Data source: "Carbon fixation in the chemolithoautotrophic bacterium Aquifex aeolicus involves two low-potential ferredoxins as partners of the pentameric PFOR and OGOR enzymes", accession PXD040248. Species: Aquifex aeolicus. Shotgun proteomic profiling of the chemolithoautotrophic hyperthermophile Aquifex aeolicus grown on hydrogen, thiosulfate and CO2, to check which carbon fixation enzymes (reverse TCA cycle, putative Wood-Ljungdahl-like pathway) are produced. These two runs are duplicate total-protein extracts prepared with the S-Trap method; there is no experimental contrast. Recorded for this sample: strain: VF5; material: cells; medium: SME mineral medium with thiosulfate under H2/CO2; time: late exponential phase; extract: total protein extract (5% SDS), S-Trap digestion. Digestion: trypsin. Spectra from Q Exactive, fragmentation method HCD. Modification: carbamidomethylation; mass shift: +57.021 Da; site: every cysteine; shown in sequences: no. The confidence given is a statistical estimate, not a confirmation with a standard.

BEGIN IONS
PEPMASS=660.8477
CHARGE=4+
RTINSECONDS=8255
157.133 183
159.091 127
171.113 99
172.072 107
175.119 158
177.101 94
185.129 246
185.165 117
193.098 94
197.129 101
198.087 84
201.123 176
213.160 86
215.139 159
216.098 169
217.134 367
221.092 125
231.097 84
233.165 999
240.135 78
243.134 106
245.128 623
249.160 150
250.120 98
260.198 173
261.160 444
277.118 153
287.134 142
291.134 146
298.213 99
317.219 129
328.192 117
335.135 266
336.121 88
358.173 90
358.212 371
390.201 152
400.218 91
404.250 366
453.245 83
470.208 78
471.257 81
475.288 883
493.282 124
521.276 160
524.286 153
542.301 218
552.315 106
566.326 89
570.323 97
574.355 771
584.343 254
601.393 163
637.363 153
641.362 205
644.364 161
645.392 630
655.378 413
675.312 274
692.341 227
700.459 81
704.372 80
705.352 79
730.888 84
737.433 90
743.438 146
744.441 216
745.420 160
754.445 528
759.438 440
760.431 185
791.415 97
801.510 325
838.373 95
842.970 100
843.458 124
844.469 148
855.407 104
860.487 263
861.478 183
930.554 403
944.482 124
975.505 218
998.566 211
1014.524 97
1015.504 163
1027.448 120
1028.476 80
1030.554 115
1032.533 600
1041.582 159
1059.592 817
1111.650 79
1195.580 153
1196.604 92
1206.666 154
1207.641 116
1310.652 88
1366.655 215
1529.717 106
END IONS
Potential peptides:
#1 LALSQAAVPFIYGNYGDTNAVASGLK (confident)
Modified residues: none
Elemental formula: C120H186N30O37
Error: +0.8 ppm
Explained intensity: 47%
Bonds covered: 19 of 25
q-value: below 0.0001
Residues whose order the peaks leave open: L1-A2, S4-A6, P9-F10, G13-N14, L25-K26
Peaks accounted for: 157.133 [a2], 185.129 [b2], 198.087 [int(ASG-H2O)], 216.098 [int(ASG)], 260.198 [y2], 287.134 [int(SQA)], 298.213 [b3], 317.219 [y3], 335.135 [int(YGN)], 336.121 [int(YGD)], 358.173 [int(SQAA)], 358.212 [int(PFI)], 400.218 [int(ALSQ)], 404.250 [y4], 475.288 [y5], 521.276 [int(PFIY)], 566.326 [b6-H2O], 574.355 [y6], 584.343 [b6], 637.363 [b7-H2O], 645.392 [y7], 655.378 [b7], 675.312 [y14-NH3^2], 692.341 [int(PFIYGN)], 754.445 [b8], 759.438 [y8], 843.458 [y9-NH3], 860.487 [y9], 975.505 [y10], 998.566 [b10], 1014.524 [y11-H2O], 1015.504 [y11-NH3], 1032.533 [y11], 1111.650 [b11], 1195.580 [y12], 1366.655 [y14], 1529.717 [y15]
Likely interfering peptide: LFEETVDLLLK [z=2] - 261.160 [b2], 390.201 [b3], 601.393 [y5], 700.459 [y6], 801.510 [y7], 930.554 [y8], 1059.592 [y9], 1206.666 [y10]